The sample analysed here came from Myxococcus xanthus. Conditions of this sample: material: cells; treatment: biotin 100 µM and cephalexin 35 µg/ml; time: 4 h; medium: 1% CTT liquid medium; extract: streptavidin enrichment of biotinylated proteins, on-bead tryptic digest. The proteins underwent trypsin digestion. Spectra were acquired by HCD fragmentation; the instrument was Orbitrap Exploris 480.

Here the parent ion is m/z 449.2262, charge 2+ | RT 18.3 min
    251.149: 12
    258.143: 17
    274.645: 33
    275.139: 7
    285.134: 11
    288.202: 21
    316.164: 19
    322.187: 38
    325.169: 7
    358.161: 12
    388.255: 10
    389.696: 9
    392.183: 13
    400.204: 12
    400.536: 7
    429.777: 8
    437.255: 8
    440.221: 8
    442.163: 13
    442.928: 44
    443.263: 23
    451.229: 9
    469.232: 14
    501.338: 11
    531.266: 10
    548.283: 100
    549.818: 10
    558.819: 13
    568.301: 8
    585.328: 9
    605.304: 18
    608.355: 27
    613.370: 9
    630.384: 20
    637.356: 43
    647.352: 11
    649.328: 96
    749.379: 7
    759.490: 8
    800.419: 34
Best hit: TFTPEFR
Probability correct: 0.99
Other candidates: none found
Modifications: none
Molecular formula: C42H60N10O12
Intensity explained: 40%
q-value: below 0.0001
Assignments: y2 (322.187), y3 (451.229), y4 (548.283), y4²⁺ (274.645), y5 (649.328), y5²⁺ (325.169), y5-H2O²⁺ (316.164), y6-H2O²⁺ (389.696), prec-H2O²⁺ (440.221)
Further peaks fit a co-eluting peptide: KVEEVKELLQK, charge 3, m/z 448.27; its peaks: y3 (388.255), y4 (501.338), b5 (585.328), y5 (630.384)